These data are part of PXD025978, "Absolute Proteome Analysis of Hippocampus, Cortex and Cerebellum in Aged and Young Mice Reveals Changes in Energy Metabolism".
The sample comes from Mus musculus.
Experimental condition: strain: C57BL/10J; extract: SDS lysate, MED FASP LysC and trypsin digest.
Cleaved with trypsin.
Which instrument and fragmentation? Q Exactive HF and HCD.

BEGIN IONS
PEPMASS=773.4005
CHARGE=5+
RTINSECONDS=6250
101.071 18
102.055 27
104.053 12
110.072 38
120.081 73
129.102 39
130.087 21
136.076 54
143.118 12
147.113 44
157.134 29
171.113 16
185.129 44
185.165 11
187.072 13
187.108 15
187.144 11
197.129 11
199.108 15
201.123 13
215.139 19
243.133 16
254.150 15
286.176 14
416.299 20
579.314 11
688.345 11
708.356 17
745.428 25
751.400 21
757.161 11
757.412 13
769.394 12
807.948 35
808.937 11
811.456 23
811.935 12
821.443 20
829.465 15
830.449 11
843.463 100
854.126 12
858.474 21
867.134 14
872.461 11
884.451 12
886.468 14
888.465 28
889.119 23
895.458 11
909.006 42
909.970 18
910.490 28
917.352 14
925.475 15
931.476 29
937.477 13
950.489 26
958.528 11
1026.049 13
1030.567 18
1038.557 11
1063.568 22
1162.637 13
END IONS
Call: IM(+15.99)LPPRNRGSVTYIAPPGNYDASDVVLELEFEGVK (probable)
Formula: C173H272N44O54S; Calculated monoisotopic mass: 3861.9611 Da; Precursor mass error: +1.3 ppm; Intensity explained: 42%; Cleavages seen: 11 of 34; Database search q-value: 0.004; Source protein: V-type proton ATPase catalytic subunit A (Atp6v1a, P50516); Position in protein: 166-200; Taxon: Mus musculus; Neutral mass: 3861.966 Da; Stretches of unproven order: I1-Y13, P16-N19, Y20-V25, F31-V34
Peak annotations: 147.113 -> y1 | 579.314 -> y5 | 708.356 -> y6 | 821.443 -> y7 | 950.489 -> y8 | 1063.568 -> y9 | 1162.637 -> y10 | 751.400 -> b13²⁺ | 807.948 -> b14²⁺ | 843.463 -> b15²⁺ | 1026.049 -> b19²⁺ | 129.102 -> y1-H2O | 130.087 -> y1-NH3 | 286.176 -> y3-NH3 | 197.129 -> b2-CH4SO | 102.055 -> immonium E | 104.053 -> immonium M | 120.081 -> immonium F | 136.076 -> immonium Y